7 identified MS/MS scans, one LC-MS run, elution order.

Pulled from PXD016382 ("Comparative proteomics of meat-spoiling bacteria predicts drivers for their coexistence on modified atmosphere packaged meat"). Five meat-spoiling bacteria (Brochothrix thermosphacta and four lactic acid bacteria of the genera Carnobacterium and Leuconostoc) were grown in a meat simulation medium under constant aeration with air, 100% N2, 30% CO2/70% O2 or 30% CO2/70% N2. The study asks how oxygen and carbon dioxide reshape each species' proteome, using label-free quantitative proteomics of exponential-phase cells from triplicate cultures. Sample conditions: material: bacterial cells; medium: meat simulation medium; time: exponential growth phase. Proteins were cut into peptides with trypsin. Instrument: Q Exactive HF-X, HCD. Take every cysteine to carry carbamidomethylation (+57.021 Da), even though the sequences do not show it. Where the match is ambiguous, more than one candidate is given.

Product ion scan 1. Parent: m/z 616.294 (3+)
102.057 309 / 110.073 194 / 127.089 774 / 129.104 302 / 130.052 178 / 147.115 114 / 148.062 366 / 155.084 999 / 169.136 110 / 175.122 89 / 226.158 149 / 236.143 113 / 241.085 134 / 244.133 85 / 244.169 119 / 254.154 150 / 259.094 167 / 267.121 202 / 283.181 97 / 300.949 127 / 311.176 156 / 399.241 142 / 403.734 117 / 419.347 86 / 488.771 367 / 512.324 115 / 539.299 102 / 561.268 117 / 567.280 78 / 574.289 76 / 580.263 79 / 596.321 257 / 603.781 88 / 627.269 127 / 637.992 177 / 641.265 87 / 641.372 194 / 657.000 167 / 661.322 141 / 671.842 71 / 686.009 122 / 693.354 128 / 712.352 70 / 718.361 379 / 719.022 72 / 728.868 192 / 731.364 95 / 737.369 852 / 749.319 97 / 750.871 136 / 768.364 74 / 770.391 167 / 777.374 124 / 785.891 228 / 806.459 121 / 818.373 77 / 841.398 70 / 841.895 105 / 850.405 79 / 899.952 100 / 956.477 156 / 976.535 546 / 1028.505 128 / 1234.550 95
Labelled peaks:
ion	m/z
y1	148.062
b3	399.241
b4	512.324
b5	641.372
b13 2+	785.891
b14 2+	850.405
y1-H2O	130.052
y2-H2O	259.094
b2-NH3 2+	127.089
b13-NH3 2+	777.374
b14-H2O 2+	841.398
b14-NH3 2+	841.895
imm. E	102.057
Top candidate: RIELEKNDQTNNDEE (prob. 90%)
Modifications: none; Monoisotopic mass: 1845.8341 Da; Matched intensity: 24%; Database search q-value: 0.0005; Source protein: YerC/YecD family TrpR-related protein (MX635_02290, A0AAW8R654); Taxon: Carnobacterium divergens

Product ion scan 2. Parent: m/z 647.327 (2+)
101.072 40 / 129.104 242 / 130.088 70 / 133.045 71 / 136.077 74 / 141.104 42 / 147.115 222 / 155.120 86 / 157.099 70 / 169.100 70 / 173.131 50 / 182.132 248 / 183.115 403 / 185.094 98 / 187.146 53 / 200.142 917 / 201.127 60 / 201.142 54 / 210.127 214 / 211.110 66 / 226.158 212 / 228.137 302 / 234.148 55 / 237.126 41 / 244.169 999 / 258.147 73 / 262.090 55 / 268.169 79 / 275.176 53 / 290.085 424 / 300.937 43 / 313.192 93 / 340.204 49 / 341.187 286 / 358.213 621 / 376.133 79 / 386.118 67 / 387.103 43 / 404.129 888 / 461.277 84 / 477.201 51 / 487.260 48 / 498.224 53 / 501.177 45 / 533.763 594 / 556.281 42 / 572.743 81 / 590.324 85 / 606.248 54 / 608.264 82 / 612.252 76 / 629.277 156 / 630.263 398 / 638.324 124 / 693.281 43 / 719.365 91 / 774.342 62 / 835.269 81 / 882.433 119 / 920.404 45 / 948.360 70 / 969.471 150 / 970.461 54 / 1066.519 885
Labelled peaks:
ion	m/z
y1	147.115
y2	275.176
y4	461.277
y5	590.324
y6	719.365
y7	882.433
y8	969.471
y9	1066.519
y9 2+	533.763
b2	228.137
b8	920.404
y1-H2O	129.104
y1-NH3	130.088
y2-NH3	258.147
b2-H2O	210.127
b2-NH3	211.110
a1	101.072
a2	200.142
parent-H2O 2+	638.324
internal PSYE	477.201
internal PSYEE	606.248
internal PSYEES	693.281
imm. Y	136.077
Top candidate: QVPSYEESVQK (prob. 99%)
Modifications: none; Monoisotopic mass: 1292.6248 Da; Matched intensity: 41%; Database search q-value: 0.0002; Source protein: Cyclic nucleotide-binding domain-containing protein (CKN69_05580, A0A7Z8G4M3); Taxon: Carnobacterium divergens

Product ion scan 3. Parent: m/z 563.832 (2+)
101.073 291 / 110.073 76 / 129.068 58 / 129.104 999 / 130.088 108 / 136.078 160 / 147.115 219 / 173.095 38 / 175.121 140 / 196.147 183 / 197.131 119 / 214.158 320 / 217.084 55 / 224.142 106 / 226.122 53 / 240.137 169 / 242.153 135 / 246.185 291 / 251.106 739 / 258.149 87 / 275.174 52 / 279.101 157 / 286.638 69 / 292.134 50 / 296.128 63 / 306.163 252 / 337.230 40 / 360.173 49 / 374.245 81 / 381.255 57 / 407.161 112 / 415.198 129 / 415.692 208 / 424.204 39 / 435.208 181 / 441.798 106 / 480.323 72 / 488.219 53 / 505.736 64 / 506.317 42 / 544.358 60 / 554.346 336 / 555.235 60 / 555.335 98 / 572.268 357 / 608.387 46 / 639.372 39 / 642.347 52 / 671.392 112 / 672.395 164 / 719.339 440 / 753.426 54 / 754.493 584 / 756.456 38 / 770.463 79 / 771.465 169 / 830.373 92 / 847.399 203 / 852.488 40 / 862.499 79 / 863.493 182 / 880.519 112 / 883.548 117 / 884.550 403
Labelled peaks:
ion	m/z
y1	147.115
y2	275.174
y3	374.245
y5	544.358
y7	754.493
y8 2+	441.798
y9 2+	506.317
b7	753.426
b8	852.488
y1-H2O	129.104
y1-NH3	130.088
y2-NH3	258.149
a2	217.084
imm. Q	101.073
Top candidate: DEKPLGIVQK (prob. 90%)
Modifications: none; Monoisotopic mass: 1125.6394 Da; Matched intensity: 27%; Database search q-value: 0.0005; Source protein: Lipid II isoglutaminyl synthase (glutamine-hydrolyzing) subunit GatD (gatD, A0AAW8R8M7); Taxon: Carnobacterium divergens
Likely interfering peptide: DYQFHEMR (2+, m/z 563.25): y1 175.121, b2 279.101, y2 306.163, b3 407.161, y3 435.208, y4 572.268, y5 719.339, y6 847.399

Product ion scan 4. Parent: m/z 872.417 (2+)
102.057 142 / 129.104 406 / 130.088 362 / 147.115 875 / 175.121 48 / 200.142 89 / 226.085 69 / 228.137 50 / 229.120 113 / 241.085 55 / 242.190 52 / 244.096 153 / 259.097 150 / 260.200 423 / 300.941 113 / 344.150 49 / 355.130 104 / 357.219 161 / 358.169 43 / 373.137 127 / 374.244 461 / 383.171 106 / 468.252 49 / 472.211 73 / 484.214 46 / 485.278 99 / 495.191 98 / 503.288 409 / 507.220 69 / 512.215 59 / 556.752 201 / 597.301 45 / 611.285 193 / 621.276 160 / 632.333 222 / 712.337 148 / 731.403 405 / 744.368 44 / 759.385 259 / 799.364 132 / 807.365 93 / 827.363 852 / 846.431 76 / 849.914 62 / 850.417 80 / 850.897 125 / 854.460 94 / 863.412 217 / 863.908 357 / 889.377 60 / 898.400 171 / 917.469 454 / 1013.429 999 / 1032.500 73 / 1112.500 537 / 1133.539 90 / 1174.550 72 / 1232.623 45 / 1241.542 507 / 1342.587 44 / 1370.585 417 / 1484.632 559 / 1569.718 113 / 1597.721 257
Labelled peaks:
ion	m/z
y1	147.115
y2	260.200
y3	374.244
y4	503.288
y5	632.333
y6	731.403
y7	846.431
y8	917.469
y9	1032.500
y10	1133.539
y11	1232.623
y13 2+	759.385
b3	383.171
b4	512.215
b5	611.285
b6	712.337
b7	827.363
b8	898.400
b9	1013.429
b9 2+	507.220
b10	1112.500
b10 2+	556.752
b11	1241.542
b11 2+	621.276
b12	1370.585
b13	1484.632
b14	1597.721
b14 2+	799.364
y1-H2O	129.104
y1-NH3	130.088
y2-H2O	242.190
y3-NH3	357.219
y4-H2O	485.278
b4-NH3	495.191
a12	1342.587
a14	1569.718
parent-H2O 2+	863.412
parent-NH3 2+	863.908
internal NI-CO	200.142
internal EN-H2O	226.085
internal NI	228.137
internal EV	229.120
internal EE-H2O	241.085
internal EN	244.096
internal EE	259.097
internal DVE	344.150
internal EEN-H2O	355.130
internal EEN	373.137
internal VEEN	472.211
imm. E	102.057
Top candidate: [-17.0265]-QDREVTDADVEENIK (prob. 99%)
Modifications: cyclisation to pyroglutamate on the N-terminus; Monoisotopic mass: 1742.7959 Da; Matched intensity: 93%; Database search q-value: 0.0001; Source protein: Trigger factor (tig, A0A4R9CHU2); Taxon: Carnobacterium divergens

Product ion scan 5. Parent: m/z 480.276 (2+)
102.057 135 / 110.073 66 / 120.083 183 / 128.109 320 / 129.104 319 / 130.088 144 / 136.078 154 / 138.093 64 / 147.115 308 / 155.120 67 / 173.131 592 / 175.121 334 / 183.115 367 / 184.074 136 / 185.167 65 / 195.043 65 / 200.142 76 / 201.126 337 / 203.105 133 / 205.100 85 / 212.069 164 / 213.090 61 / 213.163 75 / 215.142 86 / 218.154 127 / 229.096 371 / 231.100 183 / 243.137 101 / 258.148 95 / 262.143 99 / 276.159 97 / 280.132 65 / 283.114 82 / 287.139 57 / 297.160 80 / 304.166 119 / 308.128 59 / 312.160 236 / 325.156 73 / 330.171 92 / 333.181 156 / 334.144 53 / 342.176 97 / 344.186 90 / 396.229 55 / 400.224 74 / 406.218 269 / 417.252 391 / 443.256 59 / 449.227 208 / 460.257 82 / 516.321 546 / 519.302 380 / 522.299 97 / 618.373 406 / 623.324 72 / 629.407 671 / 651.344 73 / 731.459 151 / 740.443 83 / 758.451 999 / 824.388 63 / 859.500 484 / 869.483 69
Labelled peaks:
ion	m/z
y1	147.115
y2	218.154
y4	406.218
y5	519.302
y6	618.373
y7	731.459
b2	229.096
y1-H2O	129.104
y1-NH3	130.088
y2-H2O	200.142
y2-NH3	201.126
b2-NH3	212.069
b3-NH3	325.156
Top candidate: NNIVLGMAK (prob. 99%)
Modifications: none; Monoisotopic mass: 958.5270 Da; Matched intensity: 26%; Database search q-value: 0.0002
Likely interfering peptide: VTELVLER (2+, m/z 479.79): y1 175.121, y2 304.166, b3 330.171, y3 417.252, b4 443.256, y4 516.321, y5 629.407, y6 758.451, y7 859.500

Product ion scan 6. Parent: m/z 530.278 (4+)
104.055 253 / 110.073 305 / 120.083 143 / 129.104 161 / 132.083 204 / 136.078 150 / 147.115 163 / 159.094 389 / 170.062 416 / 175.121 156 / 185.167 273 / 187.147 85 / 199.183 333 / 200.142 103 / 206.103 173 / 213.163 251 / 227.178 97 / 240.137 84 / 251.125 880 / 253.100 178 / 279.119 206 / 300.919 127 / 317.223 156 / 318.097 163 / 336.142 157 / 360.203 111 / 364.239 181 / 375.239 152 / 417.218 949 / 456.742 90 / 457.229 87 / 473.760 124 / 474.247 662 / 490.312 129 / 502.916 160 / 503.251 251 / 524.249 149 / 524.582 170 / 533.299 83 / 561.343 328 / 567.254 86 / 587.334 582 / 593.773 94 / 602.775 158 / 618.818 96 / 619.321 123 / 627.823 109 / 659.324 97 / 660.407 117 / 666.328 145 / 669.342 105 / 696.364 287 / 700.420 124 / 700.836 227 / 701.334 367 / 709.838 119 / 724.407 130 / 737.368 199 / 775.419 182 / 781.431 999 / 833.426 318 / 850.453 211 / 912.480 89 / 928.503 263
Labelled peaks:
ion	m/z
y1	175.121
y3	360.203
y4	474.247
y5	587.334
y6	700.420
b9 2+	567.254
b10 2+	602.775
b11 2+	659.324
b12 2+	709.838
b2-H2O	240.137
b10-H2O 2+	593.773
b12-H2O 2+	700.836
b12-NH3 2+	701.334
imm. M	104.055
Top candidate: EKMDETRNEALTILNNAR (prob. 90%)
Modifications: none; Monoisotopic mass: 2117.0535 Da; Matched intensity: 22%; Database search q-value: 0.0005; Source protein: ATP synthase subunit b (atpF, A0A4R9CM30); Taxon: Carnobacterium divergens

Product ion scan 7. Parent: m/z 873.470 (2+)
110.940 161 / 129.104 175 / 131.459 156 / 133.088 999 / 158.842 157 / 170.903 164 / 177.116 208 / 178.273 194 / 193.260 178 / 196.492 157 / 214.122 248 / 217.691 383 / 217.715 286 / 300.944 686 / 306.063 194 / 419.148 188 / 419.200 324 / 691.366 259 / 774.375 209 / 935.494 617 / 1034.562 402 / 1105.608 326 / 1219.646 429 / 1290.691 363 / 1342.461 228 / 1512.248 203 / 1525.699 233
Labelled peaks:
ion	m/z
y7	691.366
y9	935.494
y10	1034.562
y11	1105.608
y12	1219.646
y13	1290.691
b3	214.122
y1-H2O	129.104
Top candidate: GGVELANAVLMAIESGSK (prob. 90%)
Modifications: none; Monoisotopic mass: 1744.9029 Da; Matched intensity: 35%; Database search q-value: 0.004; Source protein: Formate--tetrahydrofolate ligase (fhs, A0A7Z8CX79); Taxon: Carnobacterium divergens